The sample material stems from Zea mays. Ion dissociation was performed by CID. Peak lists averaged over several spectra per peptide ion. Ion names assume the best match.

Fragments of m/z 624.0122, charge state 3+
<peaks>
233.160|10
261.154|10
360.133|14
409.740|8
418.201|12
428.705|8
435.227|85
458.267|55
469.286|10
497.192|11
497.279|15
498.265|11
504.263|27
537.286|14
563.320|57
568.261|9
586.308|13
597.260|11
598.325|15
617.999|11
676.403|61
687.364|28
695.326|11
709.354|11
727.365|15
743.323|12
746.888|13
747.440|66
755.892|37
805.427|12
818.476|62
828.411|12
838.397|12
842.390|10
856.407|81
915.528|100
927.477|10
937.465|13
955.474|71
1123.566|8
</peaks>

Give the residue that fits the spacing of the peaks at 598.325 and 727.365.
Spacing 129.040 -> glutamate (E), residue mass 129.043.

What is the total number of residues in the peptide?
Its length is 16 residues.

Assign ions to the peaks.
a2 at 233.160, b2 at 261.154, internal TEE at 360.133, y7(2+) at 409.740, y3-NH3 at 418.201, b7(2+) at 428.705, y3 at 435.227, y8(2+) at 458.267, a4 at 469.286, internal HTEE at 497.192, b4 at 497.279, y13(3+) at 504.263, y14(3+) at 537.286, y4 at 563.320, y15(3+) at 586.308, b5 at 598.325, p-H2O(3+) at 617.999, y5 at 676.403, y12(2+) at 687.364, b6-H2O at 709.354, b6 at 727.365, y13-H2O(2+) at 746.888, y6 at 747.440, y13(2+) at 755.892, y14(2+) at 805.427, y7 at 818.476, a7 at 828.411, b7-H2O at 838.397, b7 at 856.407, y8 at 915.528, a8 at 927.477, b8-H2O at 937.465, b8 at 955.474, b10 at 1123.566

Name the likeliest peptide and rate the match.
LFVHTEEVPAALKPYR (confidence 99%)